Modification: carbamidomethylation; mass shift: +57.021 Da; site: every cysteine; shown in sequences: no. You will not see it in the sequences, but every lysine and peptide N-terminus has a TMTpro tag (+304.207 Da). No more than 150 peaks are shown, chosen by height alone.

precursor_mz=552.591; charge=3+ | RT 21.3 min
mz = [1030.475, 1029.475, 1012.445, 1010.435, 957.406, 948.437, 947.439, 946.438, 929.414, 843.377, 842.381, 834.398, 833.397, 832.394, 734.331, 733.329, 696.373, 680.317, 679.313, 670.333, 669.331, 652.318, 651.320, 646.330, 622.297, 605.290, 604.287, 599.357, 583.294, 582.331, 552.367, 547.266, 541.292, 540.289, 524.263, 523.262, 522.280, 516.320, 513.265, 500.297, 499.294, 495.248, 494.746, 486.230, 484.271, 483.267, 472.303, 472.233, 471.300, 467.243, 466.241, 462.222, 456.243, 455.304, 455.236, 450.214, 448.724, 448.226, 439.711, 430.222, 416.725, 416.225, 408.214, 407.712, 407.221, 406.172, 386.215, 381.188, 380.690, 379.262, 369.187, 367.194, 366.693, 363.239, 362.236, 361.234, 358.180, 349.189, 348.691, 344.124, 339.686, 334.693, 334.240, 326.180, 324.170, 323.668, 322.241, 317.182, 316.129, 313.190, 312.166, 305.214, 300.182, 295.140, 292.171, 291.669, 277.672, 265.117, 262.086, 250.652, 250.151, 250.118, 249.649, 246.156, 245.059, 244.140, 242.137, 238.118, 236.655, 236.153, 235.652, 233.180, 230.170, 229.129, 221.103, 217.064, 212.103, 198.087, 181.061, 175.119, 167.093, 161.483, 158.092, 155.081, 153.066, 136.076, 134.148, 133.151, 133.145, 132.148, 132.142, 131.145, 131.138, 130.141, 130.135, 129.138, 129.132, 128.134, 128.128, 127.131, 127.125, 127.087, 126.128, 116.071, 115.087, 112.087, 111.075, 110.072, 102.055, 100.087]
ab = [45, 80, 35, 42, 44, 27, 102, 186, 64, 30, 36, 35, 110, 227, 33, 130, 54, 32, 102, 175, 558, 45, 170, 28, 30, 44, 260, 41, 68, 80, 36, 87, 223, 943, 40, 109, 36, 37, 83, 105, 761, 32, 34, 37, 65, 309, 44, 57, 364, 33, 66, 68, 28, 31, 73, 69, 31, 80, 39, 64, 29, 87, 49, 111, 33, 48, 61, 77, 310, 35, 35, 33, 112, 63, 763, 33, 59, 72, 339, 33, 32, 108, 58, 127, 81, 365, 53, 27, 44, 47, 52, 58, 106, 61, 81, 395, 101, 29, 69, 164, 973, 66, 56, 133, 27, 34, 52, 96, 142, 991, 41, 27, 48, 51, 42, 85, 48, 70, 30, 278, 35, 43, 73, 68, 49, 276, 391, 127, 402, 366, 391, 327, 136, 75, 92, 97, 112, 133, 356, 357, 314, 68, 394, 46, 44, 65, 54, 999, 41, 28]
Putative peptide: GHM(ox)NYEGPGM(ox)AR (99%)
Molecular formula: C62[13C]7H107N19[15N]2O22S2
Calculated mass: 1654.7517 Da
Cleavages seen: 10 of 11
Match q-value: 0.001
Source protein: Serine/threonine-protein kinase WNK1 (WNK1, Q9H4A3)
Protein's organism: Homo sapiens
Peaks accounted for:
ion	m/z
E immonium	102.06
H immonium	110.07
H immonium M+1	111.08
R-NH3 immonium	112.09
tag reporter	126.13
GP-CO internal	127.09
tag reporter	127.13
tag reporter	127.13
tag reporter	128.13
tag reporter	128.13
tag reporter	129.13
tag reporter	129.14
tag reporter	130.14
tag reporter	130.14
tag reporter	131.14
tag reporter	131.15
tag reporter	132.14
tag reporter	132.15
tag reporter	133.15
tag reporter	133.15
tag reporter	134.15
Y immonium	136.08
GP internal	155.08
y1-NH3	158.09
y1	175.12
GPG internal	212.10
y2-NH3	229.13
y2	246.16
b2++	250.15
b2++ M+1	250.65
M(ox)N internal	262.09
intact tag	305.21
b3++	323.67
b3++ M+1	324.17
a1	334.24
b1	362.24
b1 M+1	363.24
b4++	380.69
b4++ M+1	381.19
y4-CH4SO	386.22
y4	450.21
b5++	462.22
a2	471.30
a2 M+1	472.30
y5-CH4SO	483.27
y5-CH4SO M+1	484.27
b2	499.29
b2 M+1	500.30
y6-CH4SO	540.29
y6-CH4SO M+1	541.29
y5	547.27
b3-CH4SO	582.33
y6	604.29
y6 M+1	605.29
b3	646.33
y7-CH4SO	669.33
y7-CH4SO M+1	670.33
b4-CH4SO	696.37
y7	733.33
y7 M+1	734.33
y8-CH4SO	832.39
y8-CH4SO M+1	833.40
y8-CH4SO M+2	834.40
y9-CH4SO	946.44
y9-CH4SO M+1	947.44
y9-CH4SO M+2	948.44
y9	1010.44

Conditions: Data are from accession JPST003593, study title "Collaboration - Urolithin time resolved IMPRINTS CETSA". Sample from Homo sapiens. Experimental condition: strain: HEK293; material: cells; fraction: 2. Digestion was done with trypsin. Spectra were recorded on Q Exactive using HCD fragmentation.